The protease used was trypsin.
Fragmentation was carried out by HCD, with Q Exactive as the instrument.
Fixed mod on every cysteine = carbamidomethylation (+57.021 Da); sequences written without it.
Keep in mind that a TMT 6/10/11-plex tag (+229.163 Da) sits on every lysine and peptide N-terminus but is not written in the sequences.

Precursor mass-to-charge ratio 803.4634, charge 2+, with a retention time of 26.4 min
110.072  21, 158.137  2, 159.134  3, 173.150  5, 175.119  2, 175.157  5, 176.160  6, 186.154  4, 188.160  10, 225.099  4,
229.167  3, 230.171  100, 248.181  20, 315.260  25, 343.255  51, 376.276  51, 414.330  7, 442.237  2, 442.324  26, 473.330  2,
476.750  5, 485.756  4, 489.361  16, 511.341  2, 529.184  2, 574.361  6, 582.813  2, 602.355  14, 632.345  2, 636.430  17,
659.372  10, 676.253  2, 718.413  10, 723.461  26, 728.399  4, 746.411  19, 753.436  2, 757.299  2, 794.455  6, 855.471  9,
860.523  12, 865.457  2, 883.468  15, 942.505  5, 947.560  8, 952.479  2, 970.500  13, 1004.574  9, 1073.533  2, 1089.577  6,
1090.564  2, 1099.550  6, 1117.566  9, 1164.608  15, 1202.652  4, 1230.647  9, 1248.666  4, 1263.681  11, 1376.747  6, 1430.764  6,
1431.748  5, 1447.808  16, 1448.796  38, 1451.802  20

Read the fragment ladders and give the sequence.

The precursor, m/z 803.4634 with charge state 2+, has neutral mass 1604.912 Da.

Reading from the C-terminal end, the y series starts at water plus a proton (19.018):
y1 376.276: +357.258 = K(+229.16)
y2 489.361: +113.085 = L/I
y3 636.430: +147.069 = F
y4 723.461: +87.031 = S
y5 860.523: +137.062 = H
y6 947.560: +87.037 = S
y7 1004.574: +57.014 = G
y8 1164.608: +160.034 = C(+57.02)
y9 1263.681: +99.073 = V
Remaining mass between the last y ion and MH+: 342.24 = L/I with the terminal +229.16

Starting from a proton (1.007), the b series reads from the N-terminus:
b1 343.255: +342.248 = L/I with the terminal +229.16
b2 442.324: +99.069 = V
b3 602.355: +160.031 = C(+57.02)
b4 659.372: +57.017 = G
b5 746.411: +87.039 = S
b6 883.468: +137.057 = H
b7 970.500: +87.032 = S
b8 1117.566: +147.066 = F
b9 1230.647: +113.081 = L/I
Spacing between the final b ion and MH+ minus water: 357.26 = K(+229.16)

Calculated mass 1604.911 Da; matched peptide LVCGSHSFIK. The mass differences alone cannot distinguish L from I.

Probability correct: 99%
Peaks accounted for: 230.171 is intact tag; 343.255 is b1+; 376.276 is y1+; 723.461 is y4+; 442.324 is b2+; 315.260 is a1+; 110.072 is imm H; 746.411 is b5+; 636.430 is y3+; 489.361 is y2+; 883.468 is b6+; 1164.608 is y8+; 602.355 is b3+; 970.500 is b7+; 860.523 is y5+; 1263.681 is y9+; 718.413 is a5+; 659.372 is b4+; 1117.566 is b8+; 1230.647 is b9+; 855.471 is a6+; 1004.574 is y7+; 947.560 is y6+; 414.330 is a2+; 1089.577 is a8+; 574.361 is a3+; 1099.550 is b8-H2O+; 794.455 is prec-H2O++; 476.750 is b7-H2O++; 942.505 is a7+; 485.756 is b7++; 225.099 is int(SH); 1202.652 is a9+; 728.399 is b5-H2O+; 442.237 is b6++; 865.457 is b6-H2O+; 582.813 is y8++; 632.345 is y9++